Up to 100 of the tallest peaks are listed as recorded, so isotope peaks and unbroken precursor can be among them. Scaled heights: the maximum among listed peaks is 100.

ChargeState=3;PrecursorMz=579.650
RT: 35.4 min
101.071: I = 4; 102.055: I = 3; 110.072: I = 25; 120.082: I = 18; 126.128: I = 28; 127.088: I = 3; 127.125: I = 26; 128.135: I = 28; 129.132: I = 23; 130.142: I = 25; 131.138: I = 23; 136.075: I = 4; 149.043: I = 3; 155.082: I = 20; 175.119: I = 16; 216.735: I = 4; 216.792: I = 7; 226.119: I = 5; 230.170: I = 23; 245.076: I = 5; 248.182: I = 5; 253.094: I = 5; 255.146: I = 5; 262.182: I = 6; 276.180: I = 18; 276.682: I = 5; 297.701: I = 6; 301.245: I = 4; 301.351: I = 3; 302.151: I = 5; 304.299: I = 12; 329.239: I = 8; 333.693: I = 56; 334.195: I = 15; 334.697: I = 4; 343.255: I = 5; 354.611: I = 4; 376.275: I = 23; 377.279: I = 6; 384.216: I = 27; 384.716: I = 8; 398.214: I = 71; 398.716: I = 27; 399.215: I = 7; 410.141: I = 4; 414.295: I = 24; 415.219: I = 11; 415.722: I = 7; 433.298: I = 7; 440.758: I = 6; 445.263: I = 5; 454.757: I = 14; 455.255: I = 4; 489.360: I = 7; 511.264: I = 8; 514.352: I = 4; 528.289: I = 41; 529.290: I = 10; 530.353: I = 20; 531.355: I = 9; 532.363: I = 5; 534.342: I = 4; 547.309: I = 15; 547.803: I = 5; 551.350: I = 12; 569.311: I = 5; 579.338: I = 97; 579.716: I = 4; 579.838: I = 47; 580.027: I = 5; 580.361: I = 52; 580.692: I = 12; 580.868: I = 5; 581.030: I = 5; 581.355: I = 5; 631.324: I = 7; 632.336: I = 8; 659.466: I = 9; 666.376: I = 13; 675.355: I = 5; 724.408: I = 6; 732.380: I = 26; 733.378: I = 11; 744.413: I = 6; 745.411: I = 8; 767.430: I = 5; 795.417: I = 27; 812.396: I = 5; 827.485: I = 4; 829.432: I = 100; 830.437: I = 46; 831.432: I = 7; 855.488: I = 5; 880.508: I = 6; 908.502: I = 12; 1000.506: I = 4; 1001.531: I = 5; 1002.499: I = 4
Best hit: [TMT6plex]-LAHDELPGFPQQR (99%)
Formula: C75[13C]4H122N21[15N]O22
Monoisotopic mass: 1735.9209 Da
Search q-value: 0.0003
Source protein: Spectrin alpha chain, erythrocytic 1 (Spta1, D4A678)
Species: Rattus norvegicus
Order taken from the database: P10-Q12
Interpreted peaks: immonium Q at 101.07, immonium E at 102.06, immonium H at 110.07, immonium F at 120.08, reporter ion at 126.13, int. PG-CO at 127.09, reporter ion at 127.13, reporter ion at 128.14, reporter ion at 129.13, reporter ion at 130.14, reporter ion at 131.14, int. PG at 155.08, y1 at 175.12, int. PQ at 226.12, whole tag at 230.17, int. DE at 245.08, int. HD at 253.09, b3++ at 276.18, b3++ isotope at 276.68, int. PGF at 302.15, b4++ at 333.69, b4++ isotope at 334.20, b4++ 2nd isotope at 334.70, b1 at 343.26, b5++ at 398.21, b5++ isotope at 398.72, b5++ 2nd isotope at 399.22, b2 at 414.30, y7++ at 415.22, y7++ isotope at 415.72, b6++ at 454.76, b6++ isotope at 455.26, y4-NH3 at 511.26, y4 at 528.29, y4 isotope at 529.29, b3 at 551.35, b4 at 666.38, y5 at 675.36, y6 at 732.38, y6 isotope at 733.38, a5 at 767.43, b5 at 795.42, y7-NH3 at 812.40, y7 at 829.43, y7 isotope at 830.44, y7 2nd isotope at 831.43, a6 at 880.51, b6 at 908.50

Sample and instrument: The sample is from Rattus norvegicus. The sample: material: adenohypophysis; multiplexed conditions: negative control and GnRH (gonadorelin) treated. Protein cleavage by trypsin. Tandem mass spectra were obtained on Q Exactive HF by means of HCD fragmentation.